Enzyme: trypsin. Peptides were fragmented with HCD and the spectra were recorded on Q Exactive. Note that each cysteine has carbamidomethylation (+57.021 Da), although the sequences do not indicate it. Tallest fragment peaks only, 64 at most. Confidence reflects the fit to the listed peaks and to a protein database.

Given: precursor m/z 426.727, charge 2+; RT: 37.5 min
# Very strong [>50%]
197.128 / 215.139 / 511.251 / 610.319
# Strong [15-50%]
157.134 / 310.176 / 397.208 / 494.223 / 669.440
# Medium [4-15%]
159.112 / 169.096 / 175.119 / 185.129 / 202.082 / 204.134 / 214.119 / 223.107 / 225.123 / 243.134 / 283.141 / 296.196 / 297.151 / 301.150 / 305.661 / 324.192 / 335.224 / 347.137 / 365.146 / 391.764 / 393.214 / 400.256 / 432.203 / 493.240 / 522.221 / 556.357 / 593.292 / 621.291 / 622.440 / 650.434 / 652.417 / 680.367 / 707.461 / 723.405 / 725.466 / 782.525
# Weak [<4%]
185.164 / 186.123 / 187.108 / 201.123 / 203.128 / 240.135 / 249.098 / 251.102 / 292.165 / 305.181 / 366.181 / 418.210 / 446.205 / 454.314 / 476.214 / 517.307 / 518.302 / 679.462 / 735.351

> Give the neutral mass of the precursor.
851.439 Da. Working: subtract the proton mass 1.00728 from the m/z, then multiply by 2.

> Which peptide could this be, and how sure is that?
ELVNSYK (confidence 99%)

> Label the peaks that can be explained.
310.176: y2 +YK, 397.208: y3 +S, 511.251: y4 +N, 610.319: y5 +V, 305.661: y5 2+, 723.405: y6 +L, 243.134: b2 +EL, 292.165: y2-H2O, 493.240: y4-H2O, 494.223: y4-NH3, 593.292: y5-NH3, 297.151: y5-NH3 2+, 225.123: b2-H2O, 324.192: b3-H2O, 215.139: a2, 418.210: precursor-NH3 2+, 186.123: internal-VN-CO, 202.082: internal-NS, 214.119: internal-VN, 223.107: internal-SY-CO, 251.102: internal-SY, 283.141: internal-VNS-H2O, 301.150: internal-VNS, 347.137: internal-NSY-H2O, 365.146: internal-NSY

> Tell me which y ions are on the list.
y2, y3, y4, y5 and y6.

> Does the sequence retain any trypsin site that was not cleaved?
No site was missed.

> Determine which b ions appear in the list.
b2.

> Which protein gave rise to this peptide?
Large ribosomal subunit protein uL10 (rplJ, O67760), residues 27 to 33.